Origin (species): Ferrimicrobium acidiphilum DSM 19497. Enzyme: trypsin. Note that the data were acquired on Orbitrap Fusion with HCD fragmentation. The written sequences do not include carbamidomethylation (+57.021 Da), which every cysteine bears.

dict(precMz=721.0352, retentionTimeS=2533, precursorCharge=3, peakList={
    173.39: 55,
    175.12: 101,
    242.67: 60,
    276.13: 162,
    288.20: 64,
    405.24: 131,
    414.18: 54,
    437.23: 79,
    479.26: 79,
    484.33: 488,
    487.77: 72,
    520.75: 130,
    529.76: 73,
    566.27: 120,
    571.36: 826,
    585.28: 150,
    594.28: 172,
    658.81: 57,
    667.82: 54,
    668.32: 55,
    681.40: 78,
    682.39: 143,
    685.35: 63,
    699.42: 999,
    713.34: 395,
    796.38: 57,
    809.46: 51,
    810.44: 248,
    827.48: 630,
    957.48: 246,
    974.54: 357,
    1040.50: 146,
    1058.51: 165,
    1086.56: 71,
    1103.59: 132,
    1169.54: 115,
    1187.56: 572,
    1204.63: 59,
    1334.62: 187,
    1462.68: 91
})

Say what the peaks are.
175.12 -> y1 +R, 288.20 -> y2 +L, 484.33 -> y4 +PV, 242.67 -> y4++, 571.36 -> y5 +S, 699.42 -> y6 +Q, 827.48 -> y7 +Q, 974.54 -> y8 +F, 487.77 -> y8++, 1103.59 -> y9 +E, 1204.63 -> y10 +T, 437.23 -> b3 +WLH, 566.27 -> b4 +E, 713.34 -> b5 +F, 1058.51 -> b8 +PFT, 529.76 -> b8++, 1187.56 -> b9 +E, 594.28 -> b9++, 1334.62 -> b10 +F, 667.82 -> b10++, 1462.68 -> b11 +Q, 681.40 -> y6-H2O, 682.39 -> y6-NH3, 809.46 -> y7-H2O, 810.44 -> y7-NH3, 405.24 -> y7-H2O++, 479.26 -> y8-NH3++, 1086.56 -> y9-NH3, 1040.50 -> b8-H2O, 520.75 -> b8-H2O++, 1169.54 -> b9-H2O, 585.28 -> b9-H2O++, 658.81 -> b10-H2O++, 685.35 -> a5, 276.13 -> FQ internal, 414.18 -> HEF internal, 668.32 -> b10++ M+1

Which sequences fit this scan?
WLHEFPFTEFQQSPVLR
How sure: confident, 99%